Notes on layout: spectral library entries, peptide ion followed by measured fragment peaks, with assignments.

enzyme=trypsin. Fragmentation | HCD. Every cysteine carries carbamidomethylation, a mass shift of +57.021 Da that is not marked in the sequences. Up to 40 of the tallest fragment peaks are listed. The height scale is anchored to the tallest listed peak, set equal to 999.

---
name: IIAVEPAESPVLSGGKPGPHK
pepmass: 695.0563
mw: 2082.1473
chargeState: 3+
peaks:
  - {mass: 779.423, ab: 999, label: "y16++"}
  - {mass: 199.180, ab: 717, label: "a2"}
  - {mass: 1173.680, ab: 632, label: "y12"}
  - {mass: 535.298, ab: 586, label: "y5"}
  - {mass: 298.211, ab: 568, label: "b3"}
  - {mass: 227.175, ab: 544, label: "b2"}
  - {mass: 864.467, ab: 507, label: "y9"}
  - {mass: 1147.451, ab: 442}
  - {mass: 1261.715, ab: 306}
  - {mass: 1047.500, ab: 289}
  - {mass: 217.137, ab: 244}
  - {mass: 385.172, ab: 241, label: "int(PAES)"}
  - {mass: 143.118, ab: 241, label: "int(AV-CO)"}
  - {mass: 687.323, ab: 224}
  - {mass: 169.097, ab: 152, label: "int(PA)"}
  - {mass: 298.139, ab: 140, label: "int(EPA)"}
  - {mass: 777.430, ab: 138, label: "y8"}
  - {mass: 928.997, ab: 125, label: "y19++"}
  - {mass: 1260.713, ab: 123, label: "y13"}
  - {mass: 978.561, ab: 121}
  - {mass: 843.936, ab: 119, label: "y17++"}
  - {mass: 977.538, ab: 115, label: "y10"}
  - {mass: 171.112, ab: 114, label: "int(AV)"}
  - {mass: 865.483, ab: 114}
  - {mass: 976.467, ab: 97}
  - {mass: 226.119, ab: 95}
  - {mass: 587.333, ab: 93, label: "y12++"}
  - {mass: 496.208, ab: 91}
  - {mass: 1342.371, ab: 90}
  - {mass: 353.181, ab: 90}
  - {mass: 1032.436, ab: 90}
  - {mass: 631.356, ab: 89}
  - {mass: 746.411, ab: 88}
  - {mass: 185.128, ab: 82, label: "int(IA)"}
  - {mass: 630.861, ab: 82, label: "y13++"}
  - {mass: 288.119, ab: 82, label: "int(AES)"}
  - {mass: 523.797, ab: 78}
  - {mass: 829.406, ab: 78}
  - {mass: 315.202, ab: 65}
  - {mass: 141.102, ab: 60, label: "int(PA-CO)"}
Estimated probability: 99%

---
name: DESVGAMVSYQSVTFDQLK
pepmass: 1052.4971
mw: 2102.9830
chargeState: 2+
peaks:
  - {mass: 1315.655, ab: 999, label: "y11"}
  - {mass: 314.098, ab: 692, label: "b3-H2O"}
  - {mass: 751.398, ab: 670, label: "y6"}
  - {mass: 1414.723, ab: 546, label: "y12"}
  - {mass: 245.077, ab: 489, label: "b2"}
  - {mass: 937.501, ab: 451, label: "y8"}
  - {mass: 1545.755, ab: 431, label: "y13"}
  - {mass: 1228.621, ab: 365, label: "y10"}
  - {mass: 1673.817, ab: 343, label: "y15"}
  - {mass: 332.108, ab: 341, label: "b3"}
  - {mass: 650.348, ab: 306, label: "y5"}
  - {mass: 1065.558, ab: 291, label: "y9"}
  - {mass: 503.282, ab: 263, label: "y4"}
  - {mass: 559.234, ab: 238, label: "b6"}
  - {mass: 1048.539, ab: 214, label: "y9-NH3"}
  - {mass: 413.168, ab: 196, label: "b4-H2O"}
  - {mass: 217.082, ab: 181, label: "a2"}
  - {mass: 395.155, ab: 180}
  - {mass: 850.467, ab: 161, label: "y7"}
  - {mass: 260.107, ab: 156, label: "int(GAM)"}
  - {mass: 541.225, ab: 152, label: "b6-H2O"}
  - {mass: 244.092, ab: 147, label: "int(DQ)"}
  - {mass: 1263.640, ab: 141}
  - {mass: 672.274, ab: 139}
  - {mass: 690.277, ab: 134, label: "b7"}
  - {mass: 1297.668, ab: 134}
  - {mass: 324.120, ab: 132}
  - {mass: 524.202, ab: 121}
  - {mass: 388.257, ab: 118, label: "y3"}
  - {mass: 1362.706, ab: 117}
  - {mass: 371.230, ab: 115, label: "y3-NH3"}
  - {mass: 1617.790, ab: 111}
  - {mass: 526.209, ab: 111}
  - {mass: 428.198, ab: 104}
  - {mass: 209.092, ab: 99}
  - {mass: 547.255, ab: 94}
  - {mass: 359.175, ab: 92, label: "int(VGAM)"}
  - {mass: 446.210, ab: 92}
  - {mass: 298.140, ab: 86}
  - {mass: 492.203, ab: 86}
Estimated probability: 99%